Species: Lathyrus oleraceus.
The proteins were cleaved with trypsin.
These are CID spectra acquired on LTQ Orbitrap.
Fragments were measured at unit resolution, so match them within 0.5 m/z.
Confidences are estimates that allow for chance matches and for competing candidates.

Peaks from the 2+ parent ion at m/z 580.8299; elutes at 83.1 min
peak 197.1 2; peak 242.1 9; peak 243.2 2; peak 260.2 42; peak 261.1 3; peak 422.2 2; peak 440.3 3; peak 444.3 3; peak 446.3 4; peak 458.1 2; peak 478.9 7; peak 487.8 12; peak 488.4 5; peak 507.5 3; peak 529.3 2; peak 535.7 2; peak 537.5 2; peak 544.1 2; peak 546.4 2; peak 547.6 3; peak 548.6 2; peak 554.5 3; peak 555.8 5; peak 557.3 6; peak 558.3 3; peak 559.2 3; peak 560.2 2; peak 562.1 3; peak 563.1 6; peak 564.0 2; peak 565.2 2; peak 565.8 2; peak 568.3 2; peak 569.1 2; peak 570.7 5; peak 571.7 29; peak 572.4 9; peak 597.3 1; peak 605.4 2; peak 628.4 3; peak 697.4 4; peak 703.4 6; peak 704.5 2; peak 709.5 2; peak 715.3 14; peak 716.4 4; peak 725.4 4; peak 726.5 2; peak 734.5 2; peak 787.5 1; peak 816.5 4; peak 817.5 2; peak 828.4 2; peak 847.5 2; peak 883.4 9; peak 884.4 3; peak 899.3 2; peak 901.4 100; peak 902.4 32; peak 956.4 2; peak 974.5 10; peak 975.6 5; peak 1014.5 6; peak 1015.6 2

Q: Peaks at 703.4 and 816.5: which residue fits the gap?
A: Gap: 113.1 | Match: leucine or isoleucine (L/I) | Residue mass: 113.1

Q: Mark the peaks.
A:
260.2: y2 +LK
446.3: y4 +AD
703.4: y6 +KE
816.5: y7 +L
974.5: y9 +GT
487.8: y9^2+
715.3: b7
901.4: b9 +AD
1014.5: b10 +L
242.1: y2-H2O
557.3: y5-H2O
956.4: y9-H2O
440.3: b5-H2O
697.4: b7-H2O
883.4: b9-H2O
571.7: p-H2O^2+
704.5: y6 13C
716.4: b7 13C
817.5: y7 13C
902.4: b9 13C
975.6: y9 13C
1015.6: b10 13C

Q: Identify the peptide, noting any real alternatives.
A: SVGTLKEADLK - 0.99

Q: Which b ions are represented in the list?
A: b7, b9 and b10.

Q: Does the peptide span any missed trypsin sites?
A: Missed cleavage count: 1; located after K6.